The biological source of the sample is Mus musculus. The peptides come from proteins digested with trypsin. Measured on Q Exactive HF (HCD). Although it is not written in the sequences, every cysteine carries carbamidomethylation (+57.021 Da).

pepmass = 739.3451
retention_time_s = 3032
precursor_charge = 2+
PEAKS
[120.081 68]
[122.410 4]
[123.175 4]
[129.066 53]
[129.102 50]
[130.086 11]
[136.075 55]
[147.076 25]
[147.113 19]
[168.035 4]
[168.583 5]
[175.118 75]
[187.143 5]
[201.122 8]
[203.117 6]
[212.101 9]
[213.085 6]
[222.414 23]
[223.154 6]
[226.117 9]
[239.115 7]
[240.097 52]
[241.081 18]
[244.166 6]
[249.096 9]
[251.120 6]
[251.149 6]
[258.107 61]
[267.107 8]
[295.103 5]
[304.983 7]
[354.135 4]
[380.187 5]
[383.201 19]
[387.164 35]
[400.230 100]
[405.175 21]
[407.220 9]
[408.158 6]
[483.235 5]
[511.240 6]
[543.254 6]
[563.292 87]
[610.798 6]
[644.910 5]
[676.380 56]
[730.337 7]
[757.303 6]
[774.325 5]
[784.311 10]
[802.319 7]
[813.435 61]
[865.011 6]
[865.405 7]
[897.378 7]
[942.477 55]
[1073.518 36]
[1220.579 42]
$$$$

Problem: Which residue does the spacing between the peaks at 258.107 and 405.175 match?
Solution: The peaks are 147.068 apart, matching phenylalanine (F) with residue mass 147.068.

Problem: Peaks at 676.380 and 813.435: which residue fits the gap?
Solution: Peak-to-peak difference 137.055; matches histidine (H), residue mass 137.059.

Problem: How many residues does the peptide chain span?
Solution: 11 residues in total.

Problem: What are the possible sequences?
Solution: EQFMEHLYPQR
Confidence in the match: near certain, 99%

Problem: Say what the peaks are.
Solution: immonium F at 120.081 | immonium Y at 136.075 | y(1)+ at 175.118 | internal HL-CO at 223.154 | internal PQ at 226.117 | internal EH-CO at 239.115 | b(2)-H2O+ at 240.097 | b(2)-NH3+ at 241.081 | internal EH-H2O at 249.096 | internal HL at 251.149 | b(2)+ at 258.107 | internal EH at 267.107 | y(3)-NH3+ at 383.201 | b(3)-H2O+ at 387.164 | y(3)+ at 400.230 | b(3)+ at 405.175 | y(6)++ at 407.220 | internal FME at 408.158 | internal EHLY at 543.254 | y(4)+ at 563.292 | y(9)++ at 610.798 | y(5)+ at 676.380 | prec-H2O++ at 730.337 | a(6)+ at 774.325 | b(6)-H2O+ at 784.311 | b(6)+ at 802.319 | y(6)+ at 813.435 | y(7)+ at 942.477 | y(8)+ at 1073.518 | y(9)+ at 1220.579

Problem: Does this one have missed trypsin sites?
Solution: There are none.